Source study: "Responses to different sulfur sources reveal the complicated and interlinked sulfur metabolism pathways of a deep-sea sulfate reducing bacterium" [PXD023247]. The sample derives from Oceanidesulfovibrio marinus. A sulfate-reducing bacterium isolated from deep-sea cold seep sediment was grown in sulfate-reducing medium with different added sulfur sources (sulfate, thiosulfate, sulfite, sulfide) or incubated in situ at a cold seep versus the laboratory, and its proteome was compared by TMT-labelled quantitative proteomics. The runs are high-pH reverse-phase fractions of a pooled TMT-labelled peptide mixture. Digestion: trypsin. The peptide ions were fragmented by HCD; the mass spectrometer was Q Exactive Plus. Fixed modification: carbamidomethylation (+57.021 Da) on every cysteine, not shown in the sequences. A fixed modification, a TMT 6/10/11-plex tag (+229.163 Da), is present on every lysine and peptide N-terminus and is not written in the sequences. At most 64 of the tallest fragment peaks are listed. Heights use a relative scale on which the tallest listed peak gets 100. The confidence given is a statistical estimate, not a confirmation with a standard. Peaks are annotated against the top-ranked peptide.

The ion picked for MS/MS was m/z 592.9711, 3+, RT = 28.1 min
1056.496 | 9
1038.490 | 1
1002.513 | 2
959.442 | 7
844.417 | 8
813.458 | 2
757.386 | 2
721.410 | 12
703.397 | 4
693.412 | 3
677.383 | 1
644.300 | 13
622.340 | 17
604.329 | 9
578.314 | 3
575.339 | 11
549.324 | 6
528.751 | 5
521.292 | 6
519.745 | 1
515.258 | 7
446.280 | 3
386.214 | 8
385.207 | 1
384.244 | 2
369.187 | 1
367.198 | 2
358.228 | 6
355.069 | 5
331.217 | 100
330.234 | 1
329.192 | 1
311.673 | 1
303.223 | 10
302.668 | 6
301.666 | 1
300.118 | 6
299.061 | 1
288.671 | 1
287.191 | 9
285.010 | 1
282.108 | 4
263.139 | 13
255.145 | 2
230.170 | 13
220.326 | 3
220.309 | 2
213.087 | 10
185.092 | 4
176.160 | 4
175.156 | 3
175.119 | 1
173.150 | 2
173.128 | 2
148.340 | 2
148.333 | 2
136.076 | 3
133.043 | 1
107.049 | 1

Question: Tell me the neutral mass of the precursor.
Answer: That works out to 1775.891 Da: (m/z − 1.00728) × 3.

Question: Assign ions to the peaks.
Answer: 136.076 -> imm. Y, 175.119 -> y1, 230.170 -> tag ion, 255.145 -> y2-17, 282.108 -> int. PDS-18, 300.118 -> int. PDS, 329.192 -> y3, 330.234 -> a1, 358.228 -> b1, 369.187 -> y4-17, 386.214 -> y4, 515.258 -> y5, 519.745 -> y10-18^2, 521.292 -> b2, 528.751 -> y10^2, 604.329 -> b3-18, 622.340 -> b3, 644.300 -> y6, 693.412 -> a4, 703.397 -> b4-18, 721.410 -> b4, 757.386 -> y7, 844.417 -> y8, 959.442 -> y9, 1002.513 -> b7-18, 1038.490 -> y10-18, 1056.496 -> y10

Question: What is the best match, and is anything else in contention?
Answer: QYTVPDSIEEGGPR - confident

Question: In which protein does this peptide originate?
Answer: Hydrogenase iron-sulfur subunit (E8L03_09640, A0ABX6NEY9), residues 620 to 633 (shared; other genes: 1).

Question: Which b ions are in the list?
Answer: b1, b2, b3 and b4.

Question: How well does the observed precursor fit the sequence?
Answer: The m/z calculates to 592.9704, so the error is +1.2 ppm.

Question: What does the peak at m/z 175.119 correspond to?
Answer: The peak at m/z 175.119 is the ion y1, which here means the last residue (R), charge 1+.